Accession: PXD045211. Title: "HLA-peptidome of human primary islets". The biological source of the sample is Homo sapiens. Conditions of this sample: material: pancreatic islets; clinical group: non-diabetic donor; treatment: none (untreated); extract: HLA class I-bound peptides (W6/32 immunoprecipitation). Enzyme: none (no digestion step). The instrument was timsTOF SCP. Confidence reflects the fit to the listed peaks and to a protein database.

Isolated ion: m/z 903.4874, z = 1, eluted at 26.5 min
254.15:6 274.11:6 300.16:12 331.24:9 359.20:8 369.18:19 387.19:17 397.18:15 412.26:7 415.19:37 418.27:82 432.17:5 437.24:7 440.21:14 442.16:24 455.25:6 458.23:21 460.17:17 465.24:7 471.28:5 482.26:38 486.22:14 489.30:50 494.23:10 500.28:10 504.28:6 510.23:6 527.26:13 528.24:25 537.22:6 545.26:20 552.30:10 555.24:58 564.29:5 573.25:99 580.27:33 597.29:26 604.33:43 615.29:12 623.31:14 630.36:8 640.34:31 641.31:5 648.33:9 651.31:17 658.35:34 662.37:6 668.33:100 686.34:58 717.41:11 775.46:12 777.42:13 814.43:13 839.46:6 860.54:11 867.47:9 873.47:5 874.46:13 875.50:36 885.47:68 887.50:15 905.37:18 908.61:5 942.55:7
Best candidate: GEIDASLKA
Match probability: 0.99
Could also be: none
Calculated mass: 902.4709 Da | Mass error: +10.2 ppm | Matched intensity: 58% | Cleavages seen: 7 of 8 | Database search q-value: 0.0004 | Protein's organism: Homo sapiens | Precursor neutral mass: 902.480 Da | Stretches of unproven order: G1-E2
Fragment assignments:
| m/z | ion |
|---|---|
| 331.24 | y3 |
| 418.27 | y4 |
| 489.30 | y5 |
| 604.33 | y6 |
| 717.41 | y7 |
| 300.16 | b3 |
| 415.19 | b4 |
| 486.22 | b5 |
| 573.25 | b6 |
| 686.34 | b7 |
| 814.43 | b8 |
| 397.18 | b4-H2O |
| 555.24 | b6-H2O |
| 668.33 | b7-H2O |
| 387.19 | a4 |
| 458.23 | a5 |
| 545.26 | a6 |
| 658.35 | a7 |
| 885.47 | parent-H2O |
| 274.11 | DAS internal |